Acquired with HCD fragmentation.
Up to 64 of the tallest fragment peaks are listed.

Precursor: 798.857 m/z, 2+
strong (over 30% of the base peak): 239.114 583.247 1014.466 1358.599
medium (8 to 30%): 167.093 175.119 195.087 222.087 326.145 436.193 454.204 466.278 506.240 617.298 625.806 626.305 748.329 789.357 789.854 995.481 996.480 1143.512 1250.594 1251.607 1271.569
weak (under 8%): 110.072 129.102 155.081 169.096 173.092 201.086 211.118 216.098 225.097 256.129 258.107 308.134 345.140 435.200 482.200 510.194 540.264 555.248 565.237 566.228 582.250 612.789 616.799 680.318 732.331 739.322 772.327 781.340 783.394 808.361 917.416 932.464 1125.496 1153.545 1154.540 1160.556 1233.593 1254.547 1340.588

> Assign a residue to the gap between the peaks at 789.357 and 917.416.
The gap equals 128.059 and corresponds to glutamine (Q), which has a residue mass of 128.059.

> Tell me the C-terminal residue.
Arginine, R.

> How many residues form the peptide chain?
Peptide length = 14 residues.

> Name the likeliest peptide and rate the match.
THSQEPQGPEAMER 0.99

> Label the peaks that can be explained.
110.072 [Imm-H], 155.081 [internal-GP], 175.119 [y(1)], 211.118 [a(2)], 216.098 [internal-SQ], 225.097 [internal-HS], 239.114 [b(2)], 308.134 [b(3)-H2O], 326.145 [b(3)], 435.200 [y(3)], 436.193 [b(4)-H2O], 454.204 [b(4)], 482.200 [internal-HSQE], 506.240 [y(4)], 555.248 [a(5)], 565.237 [b(5)-H2O], 583.247 [b(5)], 732.331 [y(6)], 739.322 [y(13)-H2O^2+], 748.329 [y(13)^2+], 772.327 [y(7)-NH3], 789.357 [y(7)], 789.854 [precursor-H2O^2+], 808.361 [b(7)], 917.416 [y(8)], 1014.466 [y(9)], 1125.496 [y(10)-H2O], 1143.512 [y(10)], 1254.547 [y(11)-NH3], 1271.569 [y(11)], 1340.588 [y(12)-H2O], 1358.599 [y(12)]
Likely interfering peptide: AEGSPGTPDESTPPPR [z=2] - 201.086 [b(2)], 258.107 [b(3)], 345.140 [b(4)], 466.278 [y(4)], 783.394 [y(7)], 995.481 [y(9)], 1153.545 [y(11)], 1250.594 [y(12)]